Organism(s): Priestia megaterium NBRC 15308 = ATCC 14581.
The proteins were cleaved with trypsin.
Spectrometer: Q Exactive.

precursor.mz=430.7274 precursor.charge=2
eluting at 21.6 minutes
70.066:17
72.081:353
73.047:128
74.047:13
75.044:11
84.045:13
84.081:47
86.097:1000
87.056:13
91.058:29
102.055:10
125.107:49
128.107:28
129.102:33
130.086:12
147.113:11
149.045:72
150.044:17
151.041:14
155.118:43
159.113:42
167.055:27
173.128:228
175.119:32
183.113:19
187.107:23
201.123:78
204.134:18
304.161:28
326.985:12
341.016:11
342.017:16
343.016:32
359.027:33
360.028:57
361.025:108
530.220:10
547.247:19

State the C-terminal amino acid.
Arginine [R].

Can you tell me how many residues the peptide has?
7 amino acid residues.

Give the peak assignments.
84.05 (imm E-18), 86.10 (imm L/I), 87.06 (imm N), 102.06 (imm E), 173.13 (a2), 175.12 (y1), 183.11 (b2-18), 201.12 (b2), 304.16 (y2), 530.22 (y4-17), 547.25 (y4)

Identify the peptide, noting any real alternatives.
LSLNEER - 95%

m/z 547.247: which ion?
m/z: 547.247 | Ion: y4 | Description: the last 4 residues (NEER), charge 1+

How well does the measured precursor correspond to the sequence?
The mass error is +0.3 ppm, as the calculated m/z is 430.7272.

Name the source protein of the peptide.
Gamma-glutamyl phosphate reductase (proA, A0A0B6AVW8), residues 68 to 74.

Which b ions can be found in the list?
b2.